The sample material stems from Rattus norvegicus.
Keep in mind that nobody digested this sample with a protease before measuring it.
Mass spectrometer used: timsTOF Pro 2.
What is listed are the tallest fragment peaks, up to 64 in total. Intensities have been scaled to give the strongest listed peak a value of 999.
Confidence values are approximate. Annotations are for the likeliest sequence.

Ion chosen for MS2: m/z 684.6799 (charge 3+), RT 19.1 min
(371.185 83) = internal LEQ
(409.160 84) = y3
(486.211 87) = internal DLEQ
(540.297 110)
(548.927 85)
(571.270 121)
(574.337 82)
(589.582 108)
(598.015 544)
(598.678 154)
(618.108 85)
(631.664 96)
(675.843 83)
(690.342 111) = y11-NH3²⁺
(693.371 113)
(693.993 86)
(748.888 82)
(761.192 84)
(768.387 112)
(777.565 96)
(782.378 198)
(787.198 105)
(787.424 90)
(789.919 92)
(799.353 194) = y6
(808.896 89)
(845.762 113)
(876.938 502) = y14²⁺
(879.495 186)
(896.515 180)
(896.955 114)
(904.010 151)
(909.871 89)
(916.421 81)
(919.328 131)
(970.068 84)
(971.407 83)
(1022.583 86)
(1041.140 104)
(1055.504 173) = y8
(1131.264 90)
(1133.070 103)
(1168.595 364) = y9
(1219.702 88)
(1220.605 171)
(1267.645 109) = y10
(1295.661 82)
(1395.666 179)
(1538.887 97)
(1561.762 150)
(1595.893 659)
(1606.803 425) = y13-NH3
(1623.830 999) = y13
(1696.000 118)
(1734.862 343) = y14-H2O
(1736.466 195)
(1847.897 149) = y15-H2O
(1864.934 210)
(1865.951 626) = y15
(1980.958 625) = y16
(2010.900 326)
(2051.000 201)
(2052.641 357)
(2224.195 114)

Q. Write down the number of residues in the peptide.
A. The peptide has 17 residues.

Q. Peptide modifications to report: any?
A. No, nothing to report.

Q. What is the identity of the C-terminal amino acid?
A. Glutamine, symbol Q.

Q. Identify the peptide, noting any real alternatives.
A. ADLEQVEVLQKKFDDFQ 0.99

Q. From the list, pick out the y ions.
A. y3, y6, y8, y9, y10, y13, y14, y15 and y16.

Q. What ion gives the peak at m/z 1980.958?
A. Identity of m/z 1980.958: y16 - the last 16 residues (DLEQVEVLQKKFDDFQ), charge 1+.